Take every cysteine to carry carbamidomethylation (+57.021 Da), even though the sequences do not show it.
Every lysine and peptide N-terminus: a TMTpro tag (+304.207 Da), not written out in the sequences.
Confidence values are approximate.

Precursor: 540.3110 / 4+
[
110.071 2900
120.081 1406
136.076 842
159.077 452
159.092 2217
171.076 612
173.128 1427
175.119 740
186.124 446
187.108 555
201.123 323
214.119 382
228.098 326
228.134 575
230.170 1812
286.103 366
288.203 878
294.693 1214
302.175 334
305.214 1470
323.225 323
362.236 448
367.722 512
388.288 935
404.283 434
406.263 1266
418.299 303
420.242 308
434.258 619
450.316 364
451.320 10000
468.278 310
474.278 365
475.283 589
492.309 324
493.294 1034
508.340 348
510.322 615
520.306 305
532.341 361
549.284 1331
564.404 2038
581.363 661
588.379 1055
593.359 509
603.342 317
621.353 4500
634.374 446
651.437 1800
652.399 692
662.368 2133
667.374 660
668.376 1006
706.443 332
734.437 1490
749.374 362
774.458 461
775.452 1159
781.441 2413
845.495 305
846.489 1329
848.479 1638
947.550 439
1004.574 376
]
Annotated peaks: 451.320 [y1], 564.404 [y2], 651.437 [y3], 406.263 [b1], 493.294 [b2], 621.353 [b3], 734.437 [b4], 848.479 [b5], 947.550 [b6], 1004.574 [b7], 475.283 [b2-H2O], 603.342 [b3-H2O], 593.359 [a3], 706.443 [a4], 305.214 [intact tag]
Top hit: TSQLNVGTSTDVSLK
How sure: almost certain
Modifications: only the fixed ones; Error: +0.5 ppm; Matched intensity: 42%; Bonds covered: 10 of 14; Source protein: Filamin-C (FLNC, Q14315); Protein positions: 1954-1968; Taxon: Homo sapiens

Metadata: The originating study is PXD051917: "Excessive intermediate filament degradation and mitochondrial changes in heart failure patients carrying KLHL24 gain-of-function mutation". In terms of species, the sample is from Homo sapiens. Proteolysis: trypsin. Precursors were fragmented using HCD; instrument: Orbitrap Exploris 480.